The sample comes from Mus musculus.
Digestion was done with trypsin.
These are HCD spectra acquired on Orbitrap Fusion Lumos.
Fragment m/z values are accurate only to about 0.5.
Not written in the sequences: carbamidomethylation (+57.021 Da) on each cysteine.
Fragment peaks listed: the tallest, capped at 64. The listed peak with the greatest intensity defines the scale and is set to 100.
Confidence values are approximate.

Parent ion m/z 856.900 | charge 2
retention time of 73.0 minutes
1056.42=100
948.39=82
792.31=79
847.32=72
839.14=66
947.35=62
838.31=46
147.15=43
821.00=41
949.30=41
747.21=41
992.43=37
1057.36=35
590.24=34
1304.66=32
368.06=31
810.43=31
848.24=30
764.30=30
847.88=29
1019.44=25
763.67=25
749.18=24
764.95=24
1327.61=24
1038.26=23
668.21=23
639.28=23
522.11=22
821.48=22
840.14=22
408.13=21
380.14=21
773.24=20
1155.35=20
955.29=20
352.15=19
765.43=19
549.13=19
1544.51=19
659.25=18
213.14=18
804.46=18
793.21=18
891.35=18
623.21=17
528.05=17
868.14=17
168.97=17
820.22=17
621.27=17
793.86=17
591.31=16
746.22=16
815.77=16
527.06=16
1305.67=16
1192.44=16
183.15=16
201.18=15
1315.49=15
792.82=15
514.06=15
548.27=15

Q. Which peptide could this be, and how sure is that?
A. EQQATVTSSIM[Oxidation]QAM[Oxidation]R (confidence 99%)

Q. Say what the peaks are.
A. {"368.06": "b3-H2O", "639.28": "b6-H2O", "668.21": "y5", "764.30": "y6-NH3", "792.31": "y14++", "847.88": "p-H2O++", "955.29": "y8", "1056.42": "y9", "1057.36": "y9 13C", "1155.35": "y10", "1192.44": "b11", "1327.61": "y12"}

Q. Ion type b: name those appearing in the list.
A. b11.

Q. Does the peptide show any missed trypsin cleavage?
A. Zero.

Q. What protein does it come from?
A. Enhancer of mRNA-decapping protein 4 (Edc4, Q3UJB9), residues 1238 to 1252.

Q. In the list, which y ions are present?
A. y5, y8, y9, y10, y12 and y14.